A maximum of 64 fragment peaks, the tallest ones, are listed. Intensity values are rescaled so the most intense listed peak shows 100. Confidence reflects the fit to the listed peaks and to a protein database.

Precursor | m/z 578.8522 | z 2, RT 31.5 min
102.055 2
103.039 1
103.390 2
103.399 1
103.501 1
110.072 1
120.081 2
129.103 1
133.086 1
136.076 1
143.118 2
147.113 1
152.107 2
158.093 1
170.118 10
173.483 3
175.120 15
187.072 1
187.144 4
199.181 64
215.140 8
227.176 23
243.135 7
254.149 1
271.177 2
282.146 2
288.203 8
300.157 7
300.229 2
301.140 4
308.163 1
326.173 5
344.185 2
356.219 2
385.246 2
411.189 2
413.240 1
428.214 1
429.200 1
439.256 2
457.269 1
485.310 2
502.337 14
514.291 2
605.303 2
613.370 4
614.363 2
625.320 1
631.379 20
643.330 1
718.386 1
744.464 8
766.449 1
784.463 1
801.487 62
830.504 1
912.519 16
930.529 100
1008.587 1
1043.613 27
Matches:
1. ILEGLEK(hib)LR	high
Modified residues: hydroxyisobutyrylation on K7
Mass error: +3.0 ppm
Cleavages seen: 8 of 8
Organism: Mus musculus
Precursor neutral mass: 1155.690 Da
Peak annotations:
| m/z | ion |
|---|---|
| 102.06 | imm. E |
| 158.09 | y1-NH3 |
| 175.12 | y1 |
| 187.07 | EG internal |
| 199.18 | a2 |
| 215.14 | LE-CO internal |
| 227.18 | b2 |
| 243.14 | LE internal |
| 271.18 | y2-NH3 |
| 282.15 | LEG-H2O internal |
| 288.20 | y2 |
| 300.16 | LEG internal |
| 326.17 | EK(hib)-H2O internal |
| 344.19 | EK(hib) internal |
| 356.22 | b3 |
| 385.25 | a4 |
| 413.24 | b4 |
| 429.20 | EGLE internal |
| 439.26 | LEK(hib)-H2O internal |
| 457.27 | LEK(hib) internal |
| 485.31 | y3-NH3 |
| 502.34 | y3 |
| 514.29 | GLEK(hib) internal |
| 613.37 | y4-H2O |
| 631.38 | y4 |
| 744.46 | y5 |
| 784.46 | y6-NH3 |
| 801.49 | y6 |
| 912.52 | y7-H2O |
| 930.53 | y7 |
| 1043.61 | y8 |

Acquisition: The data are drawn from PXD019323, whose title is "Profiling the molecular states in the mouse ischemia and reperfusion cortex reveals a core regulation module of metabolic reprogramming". The sample was taken from Mus musculus. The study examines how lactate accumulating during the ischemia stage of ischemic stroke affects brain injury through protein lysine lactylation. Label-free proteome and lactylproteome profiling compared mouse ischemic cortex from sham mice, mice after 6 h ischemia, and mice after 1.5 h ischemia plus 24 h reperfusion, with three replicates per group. Proteins were proteolysed with trypsin. Acquisition details: instrument Q Exactive Plus, fragmentation HCD.